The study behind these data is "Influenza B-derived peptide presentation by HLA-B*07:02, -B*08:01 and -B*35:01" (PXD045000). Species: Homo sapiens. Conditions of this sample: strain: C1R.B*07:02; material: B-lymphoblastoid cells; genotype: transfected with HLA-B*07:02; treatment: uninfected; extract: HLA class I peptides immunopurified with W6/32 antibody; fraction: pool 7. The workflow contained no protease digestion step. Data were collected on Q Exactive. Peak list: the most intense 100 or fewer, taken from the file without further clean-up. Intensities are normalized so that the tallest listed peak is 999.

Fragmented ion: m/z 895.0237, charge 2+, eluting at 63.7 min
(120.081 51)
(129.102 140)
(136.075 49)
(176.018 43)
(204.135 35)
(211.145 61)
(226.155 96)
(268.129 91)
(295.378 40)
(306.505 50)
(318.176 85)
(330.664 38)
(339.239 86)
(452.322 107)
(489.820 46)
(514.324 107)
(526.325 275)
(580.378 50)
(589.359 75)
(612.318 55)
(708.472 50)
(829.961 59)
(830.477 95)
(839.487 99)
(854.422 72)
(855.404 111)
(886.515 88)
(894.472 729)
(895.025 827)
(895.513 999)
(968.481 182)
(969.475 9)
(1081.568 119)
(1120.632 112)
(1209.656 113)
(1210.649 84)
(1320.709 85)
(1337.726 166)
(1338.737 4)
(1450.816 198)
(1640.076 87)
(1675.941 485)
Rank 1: IPKIQKLLQDFFNGK
Confidence: very strong
PTMs: none
Monoisotopic mass: 1788.0298 Da
Error: +1.7 ppm
Explained intensity: 54%
Backbone bonds with an ion: 11 of 14
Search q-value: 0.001
Neutral mass: 1788.033 Da
Fragment matches: 120.081 is immonium F, 129.102 is y1-H2O, 204.135 is y2, 211.145 is b2, 226.155 is int(PK), 318.176 is y3, 339.239 is b3, 452.322 is b4, 580.378 is b5, 589.359 is b10^2, 612.318 is y5, 708.472 is b6, 829.961 is y14-NH3^2, 855.404 is y7, 886.515 is precursor-NH3^2, 895.025 is precursor^2, 968.481 is y8, 1081.568 is y9, 1209.656 is y10, 1210.649 is y10 isotope, 1320.709 is y11-NH3, 1337.726 is y11, 1338.737 is y11 isotope, 1450.816 is y12, 1675.941 is y14